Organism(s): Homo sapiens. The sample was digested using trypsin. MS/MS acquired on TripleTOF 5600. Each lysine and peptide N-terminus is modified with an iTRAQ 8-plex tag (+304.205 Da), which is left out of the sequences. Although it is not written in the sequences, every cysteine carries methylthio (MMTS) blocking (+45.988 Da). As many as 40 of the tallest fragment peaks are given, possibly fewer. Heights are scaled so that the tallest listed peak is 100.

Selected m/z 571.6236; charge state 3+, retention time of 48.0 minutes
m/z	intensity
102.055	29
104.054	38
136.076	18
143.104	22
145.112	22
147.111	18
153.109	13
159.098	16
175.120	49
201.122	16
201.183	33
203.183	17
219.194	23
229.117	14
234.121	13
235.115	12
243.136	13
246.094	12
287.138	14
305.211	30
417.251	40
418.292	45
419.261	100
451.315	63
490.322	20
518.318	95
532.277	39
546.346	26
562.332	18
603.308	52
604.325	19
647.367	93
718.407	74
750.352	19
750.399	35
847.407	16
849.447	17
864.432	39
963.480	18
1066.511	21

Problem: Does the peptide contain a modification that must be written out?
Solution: Negative.

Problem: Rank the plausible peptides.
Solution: NVEAMNFADIER
Confidence in the match: 99%

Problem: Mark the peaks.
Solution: 102.055 immonium E; 104.054 immonium M; 175.120 y1; 243.136 int. IE; 246.094 int. MN; 287.138 y2-NH3; 417.251 y3; 419.261 b1; 490.322 a2; 518.318 b2; 532.277 y4; 603.308 y5; 647.367 b3; 718.407 b4; 847.407 y7-NH3; 849.447 b5; 864.432 y7; 963.480 b6; 1066.511 y9